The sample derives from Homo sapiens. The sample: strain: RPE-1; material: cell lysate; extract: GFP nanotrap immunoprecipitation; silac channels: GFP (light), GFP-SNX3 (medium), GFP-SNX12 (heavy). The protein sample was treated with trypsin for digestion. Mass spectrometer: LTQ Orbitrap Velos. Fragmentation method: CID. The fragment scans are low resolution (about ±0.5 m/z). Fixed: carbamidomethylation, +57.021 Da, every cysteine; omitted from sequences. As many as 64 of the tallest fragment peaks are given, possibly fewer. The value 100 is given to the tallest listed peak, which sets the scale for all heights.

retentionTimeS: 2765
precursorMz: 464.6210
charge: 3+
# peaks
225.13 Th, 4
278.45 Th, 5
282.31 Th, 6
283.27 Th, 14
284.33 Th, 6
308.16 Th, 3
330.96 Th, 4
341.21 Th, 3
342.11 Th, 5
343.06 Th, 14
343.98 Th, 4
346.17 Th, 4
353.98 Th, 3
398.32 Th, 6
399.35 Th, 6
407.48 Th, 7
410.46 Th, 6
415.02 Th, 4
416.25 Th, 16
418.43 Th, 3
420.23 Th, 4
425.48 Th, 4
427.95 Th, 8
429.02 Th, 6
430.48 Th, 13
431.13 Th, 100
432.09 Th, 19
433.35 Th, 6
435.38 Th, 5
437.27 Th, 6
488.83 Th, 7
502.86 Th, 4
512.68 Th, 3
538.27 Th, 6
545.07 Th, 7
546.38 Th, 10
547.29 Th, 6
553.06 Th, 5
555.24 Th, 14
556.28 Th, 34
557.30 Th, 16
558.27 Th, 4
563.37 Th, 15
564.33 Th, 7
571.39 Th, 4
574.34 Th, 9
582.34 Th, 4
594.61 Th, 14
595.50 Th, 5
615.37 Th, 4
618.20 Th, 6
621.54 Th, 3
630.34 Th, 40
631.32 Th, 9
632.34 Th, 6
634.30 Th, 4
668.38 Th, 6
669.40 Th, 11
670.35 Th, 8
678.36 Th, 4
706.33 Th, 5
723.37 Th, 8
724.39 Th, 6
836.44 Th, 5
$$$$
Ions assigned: 283.27 [y_2 +K[Label:2H(4)]K[Label:2H(4)]], 556.28 [y_5 +SAD], 669.40 [y_6 +L], 630.34 [y_11^2], 416.25 [b_4], 563.37 [b_5 +F], 723.37 [b_6 +C], 836.44 [b_7 +L], 555.24 [b_10^2 +SAD], 538.27 [y_5-H2O], 546.38 [b_10-H2O^2 or b_5-NH3], 557.30 [y_5 isotope], 564.33 [b_5 isotope]
Assignment: K[Label:2H(4)]AVIFCLSADK[Label:2H(4)]K[Label:2H(4)] (prob. 99%)
Mods: a SILAC label on K1, a SILAC label on K11 and a SILAC label on K12
Intensity explained: 33%
Cleavages seen: 6 of 11
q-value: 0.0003
Source protein: Destrin (DSTN, P60981)
Neutral mass: 1390.841 Da